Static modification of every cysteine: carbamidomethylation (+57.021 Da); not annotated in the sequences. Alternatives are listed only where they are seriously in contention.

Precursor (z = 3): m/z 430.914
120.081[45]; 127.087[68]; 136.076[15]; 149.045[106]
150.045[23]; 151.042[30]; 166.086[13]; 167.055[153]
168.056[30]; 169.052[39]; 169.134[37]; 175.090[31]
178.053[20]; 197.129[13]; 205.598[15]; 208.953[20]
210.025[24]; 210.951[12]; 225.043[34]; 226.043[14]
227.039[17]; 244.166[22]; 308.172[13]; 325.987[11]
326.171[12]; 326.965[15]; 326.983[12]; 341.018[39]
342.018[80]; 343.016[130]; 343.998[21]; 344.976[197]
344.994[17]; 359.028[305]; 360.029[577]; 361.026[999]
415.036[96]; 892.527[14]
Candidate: AMPVEVLGHLPK
Chance of being right: 60%
Other contenders: something else 40%
Observed mass: 1289.720 Da
Ion assignments: 244.166 [y2] | 892.527 [y8] | 175.090 [a2]

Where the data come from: The biological source of the sample is Homo sapiens. Conditions of this sample: material: oocyte (single cell); time: metaphase II; treatment: in vitro maturation. Peptides were produced with trypsin as the protease. Peptides were fragmented with HCD and the spectra were recorded on Q Exactive HF.